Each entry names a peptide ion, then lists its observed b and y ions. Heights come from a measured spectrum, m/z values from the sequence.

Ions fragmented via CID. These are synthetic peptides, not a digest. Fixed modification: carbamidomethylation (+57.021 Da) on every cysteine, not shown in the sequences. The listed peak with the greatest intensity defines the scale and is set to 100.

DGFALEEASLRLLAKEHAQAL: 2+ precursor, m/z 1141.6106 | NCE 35
320.1241 1 b3
331.1976 1 y3
391.1612 1 b4
402.2347 1 y4
504.2453 2 b5
539.2936 11 y5
547.3218 1 y10++
595.2960 1 b11++
625.3724 1 y11++
633.2878 2 b6
668.3362 7 y6
681.9144 1 y12++
708.3801 1 b13++
725.4304 2 y13++
760.9490 3 y14++
762.3304 2 b7
796.4312 14 y7
807.9461 2 b15++
825.4703 3 y15++
833.3676 2 b8
867.4683 15 y8
872.4674 3 b16++
889.9916 3 y16++
920.3996 3 b9
940.9969 17 b17++
946.5336 4 y17++
976.5154 13 b18++
980.5524 5 y9
982.0522 6 y18++
1033.4836 3 b10
1040.5447 21 b19++
1055.5864 4 y19++
1076.0632 62 b20++
1084.0972 100 y20++
1093.6365 5 y10
1189.5848 8 b11
1249.7375 7 y11
1302.6688 7 b12
1362.8217 5 y12
1415.7529 28 b13
1449.8536 8 y13
1486.7900 26 b14
1520.8907 6 y14
1614.8850 29 b15
1649.9333 4 y15
1743.9276 13 b16
1778.9760 3 y16
1880.9865 1 b17
1892.0599 1 y17
1952.0236 1 b18
1963.0970 1 y18

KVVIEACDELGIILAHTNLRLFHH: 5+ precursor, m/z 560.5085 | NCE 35
164.1232 1 b3++
185.1009 1 y4+++
228.1707 2 b2
237.1346 1 y5+++
277.1477 1 y4++
285.1865 5 b5++
293.1357 1 y2
320.7050 14 b6++
327.2391 11 b3
346.5262 1 y8+++
355.1983 5 y5++
392.2125 4 y9+++
400.7204 16 b7++
440.2041 33 y3
440.3231 33 b4
453.5862 7 y11+++
458.2339 13 b8++
491.2809 32 y12+++
519.2856 2 y8++
522.7551 39 b9++
528.9756 18 y13+++
547.9827 80 y14+++
553.2881 5 y4
569.3657 31 b5
587.8151 7 y9++
587.9904 7 b16+++
607.8079 5 b11++
621.6730 1 b17+++
623.3336 12 y10++
640.4028 27 b6
659.6873 2 b18+++
664.3500 5 b12++
679.8757 4 y11++
697.3820 3 b19+++
709.3893 2 y5
720.3774 100 y18+++
720.8920 100 b13++
736.4177 4 y12++
744.0565 60 y19+++
749.4157 1 b20+++
787.0707 4 y20+++
787.1104 4 b21+++
792.9597 1 y13++
800.4335 9 b7
812.9526 2 b15++
821.4705 3 y14++
822.4733 1 y6
824.7654 1 y21+++
836.1332 1 b22+++
857.7882 1 y22+++
878.0125 1 y15++
881.4820 1 b16++
915.4604 3 b8
936.5162 1 y7
942.5338 1 y16++
1000.0472 1 y17++
1037.5640 1 y8
1044.5031 10 b9
1045.5693 6 b19++
1115.5812 1 y19++
1123.6199 1 b20++
1214.6085 1 b11
1327.6926 1 b12

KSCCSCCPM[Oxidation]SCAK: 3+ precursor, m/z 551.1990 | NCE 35
216.1343 1 b2
218.1499 2 y2
233.1099 1 y4++
268.6014 1 b4++
306.6276 1 y5++
312.1174 4 b5++
355.1540 49 y6++
376.1649 4 b3
378.1806 5 y3
392.1328 8 b6++
435.1693 22 y7++
465.2126 15 y4
472.1481 28 b7++
515.1847 8 y8++
520.6744 8 b8++
536.1956 8 b4
558.7007 1 y9++
594.1921 10 b9++
612.2480 5 y5
623.2276 8 b5
637.7082 3 b10++
638.7160 8 y10++
709.3008 100 y6
717.7235 5 b11++
718.7313 7 y11++
753.2421 13 b12++
762.2473 2 y12++
783.2582 13 b6
869.3314 20 y7
943.2889 23 b7
1029.3621 1 y8
1116.3940 1 y9
1187.3771 1 b9
1276.4247 1 y10

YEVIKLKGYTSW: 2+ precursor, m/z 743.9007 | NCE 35
292.1292 24 y2
293.1132 100 b2
371.1819 1 y6++
392.1816 72 b3
393.1768 15 y3
491.7715 11 y8++
505.2657 24 b4
548.3135 8 y9++
556.2402 6 y4
597.8477 76 y10++
598.3397 76 b10++
613.2617 16 y5
633.3607 13 b5
641.8557 18 b11++
662.3690 14 y11++
746.4447 10 b6
854.4407 79 y7
874.5397 36 b7
931.5612 7 b8
982.5356 93 y8
1094.6245 32 b9
1095.6198 72 y9
1194.6881 24 y10
1195.6721 34 b10
1282.7042 8 b11
1323.7307 1 y11

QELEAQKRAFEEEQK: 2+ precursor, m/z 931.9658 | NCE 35
275.1714 7 y2
371.1925 4 b3
404.2140 10 y3
414.2165 1 b7++
492.2671 8 b8++
500.2351 5 b4
533.2566 37 y4
571.2722 5 b5
601.3198 2 b10++
662.2991 15 y5
682.3519 43 y11++
699.3308 3 b6
730.3624 8 b12++
746.8732 9 y12++
794.8837 31 b13++
803.4152 100 y13++
809.3676 23 y6
827.4258 5 b7
867.9365 80 y14++
880.4047 18 y7
983.5269 8 b8
1036.5059 39 y8
1054.5640 10 b9
1164.6007 24 y9
1201.6324 21 b10
1292.6593 13 y10
1330.6750 36 b11
1363.6964 24 y11
1459.7175 33 b12
1492.7390 7 y12
1588.7601 27 b13
1605.8231 5 y13
1716.8187 1 b14
1734.8657 1 y14